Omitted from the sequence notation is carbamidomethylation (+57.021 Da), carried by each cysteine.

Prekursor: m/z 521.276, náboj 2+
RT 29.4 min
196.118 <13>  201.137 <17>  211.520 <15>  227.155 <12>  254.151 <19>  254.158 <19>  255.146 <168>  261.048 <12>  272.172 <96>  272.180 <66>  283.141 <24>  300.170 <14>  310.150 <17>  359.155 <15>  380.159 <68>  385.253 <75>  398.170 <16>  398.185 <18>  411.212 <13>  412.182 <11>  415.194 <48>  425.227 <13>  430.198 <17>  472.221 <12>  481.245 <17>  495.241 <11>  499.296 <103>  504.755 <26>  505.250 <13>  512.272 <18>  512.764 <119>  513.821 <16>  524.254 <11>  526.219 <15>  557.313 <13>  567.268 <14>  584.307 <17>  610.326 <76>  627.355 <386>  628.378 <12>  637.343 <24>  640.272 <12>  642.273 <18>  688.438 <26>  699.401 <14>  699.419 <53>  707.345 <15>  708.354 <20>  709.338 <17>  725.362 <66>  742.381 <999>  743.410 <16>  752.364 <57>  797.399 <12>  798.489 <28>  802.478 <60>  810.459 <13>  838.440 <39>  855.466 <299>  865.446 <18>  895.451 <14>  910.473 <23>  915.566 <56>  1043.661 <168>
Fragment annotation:
y2 +PR 272.172
y3 +L 385.253
y4 +N 499.296
y5 +Q 627.355
y6 +D 742.381
y7 +L 855.466
b2 +WL 300.170
b3 +D 415.194
y2-H2O 254.158
y2-NH3 255.146
y5-NH3 610.326
y6-NH3 725.362
y7-NH3 838.440
b5-NH3 640.272
b6-H2O 752.364
precursor-H2O^2+ 512.272
precursor-NH3^2+ 512.764
Suggested sequence: WLDQNLPR
P(correct): 99%
Other candidates: none found
Monoisotopic mass: 1040.5403 Da
Intensity explained: 70%
Protein: Pole-organizing protein popZ (popZ, A0A0H3C7Y4)
Order not shown by the fragments: P7-R8

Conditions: organism=Caulobacter vibrioides NA1000. Proteolytic enzyme: trypsin. Acquisition was done on timsTOF Pro.